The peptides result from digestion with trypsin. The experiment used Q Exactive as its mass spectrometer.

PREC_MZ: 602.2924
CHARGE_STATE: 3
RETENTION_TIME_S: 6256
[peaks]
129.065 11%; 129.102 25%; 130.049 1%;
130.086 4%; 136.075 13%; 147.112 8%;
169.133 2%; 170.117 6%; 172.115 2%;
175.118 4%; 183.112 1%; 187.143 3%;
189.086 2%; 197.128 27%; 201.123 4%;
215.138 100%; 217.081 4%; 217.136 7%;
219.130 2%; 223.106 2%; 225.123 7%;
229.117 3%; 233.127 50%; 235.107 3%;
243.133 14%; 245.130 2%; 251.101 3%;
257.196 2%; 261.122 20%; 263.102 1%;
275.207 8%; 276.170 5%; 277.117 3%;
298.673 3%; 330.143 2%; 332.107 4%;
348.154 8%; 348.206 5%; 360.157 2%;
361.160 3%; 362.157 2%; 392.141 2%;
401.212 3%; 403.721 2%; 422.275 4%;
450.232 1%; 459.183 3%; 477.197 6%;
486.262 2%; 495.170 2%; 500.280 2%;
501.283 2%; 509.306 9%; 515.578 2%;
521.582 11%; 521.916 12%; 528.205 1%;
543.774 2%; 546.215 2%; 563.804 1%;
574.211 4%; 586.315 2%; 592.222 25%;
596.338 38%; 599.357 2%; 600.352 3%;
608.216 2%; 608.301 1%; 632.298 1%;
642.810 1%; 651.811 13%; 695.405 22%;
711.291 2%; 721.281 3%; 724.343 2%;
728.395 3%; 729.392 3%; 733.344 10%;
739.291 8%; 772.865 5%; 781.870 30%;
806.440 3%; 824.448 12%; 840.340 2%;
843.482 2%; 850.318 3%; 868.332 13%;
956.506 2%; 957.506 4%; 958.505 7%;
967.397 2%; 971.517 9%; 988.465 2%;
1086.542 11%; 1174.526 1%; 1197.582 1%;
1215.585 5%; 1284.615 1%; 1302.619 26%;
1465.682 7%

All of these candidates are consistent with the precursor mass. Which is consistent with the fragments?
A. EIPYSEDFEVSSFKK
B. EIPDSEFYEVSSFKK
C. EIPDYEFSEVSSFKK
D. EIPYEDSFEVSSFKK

A fits best. The counts of b and y ions that match are 21 for A, 13 for B, 13 for C and 18 for D.

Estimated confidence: confident
Fragment assignments:
129.102,y1-H2O
130.086,y1-NH3
136.075,Y immonium
147.112,y1
189.086,int(SE-CO)
201.123,int(EV-CO)
215.138,a2
217.081,int(SE)
223.106,int(YS-CO)
225.123,b2-H2O
229.117,int(EV)
233.127,int(PY-CO)
235.107,int(SF)
243.133,b2
251.101,int(YS)
257.196,y2-H2O
261.122,int(PY)
263.102,int(DF)
275.207,y2
276.170,int(FK)
277.117,int(FE)
298.673,y5²⁺
330.143,int(PYS-H2O)
332.107,int(SED)
348.154,int(PYS)
348.206,y6²⁺
392.141,int(EDF)
403.721,y7-H2O²⁺
422.275,y3
450.232,int(SSFK)
477.197,int(PYSE)
486.262,y8²⁺
495.170,int(YSED)
509.306,y4
521.582,y13³⁺
521.916,y13³⁺ isotope
543.774,y9²⁺
592.222,int(PYSED)
596.338,y5
608.301,y10²⁺
642.810,y11-H2O²⁺
651.811,y11²⁺
695.405,y6
724.343,y12-H2O²⁺
733.344,y12²⁺
739.291,int(PYSEDF)
772.865,y13-H2O²⁺
781.870,y13²⁺
806.440,y7-H2O
824.448,y7
971.517,y8
1086.542,y9
1197.582,y10-H2O
1215.585,y10
1284.615,y11-H2O
1302.619,y11
1465.682,y12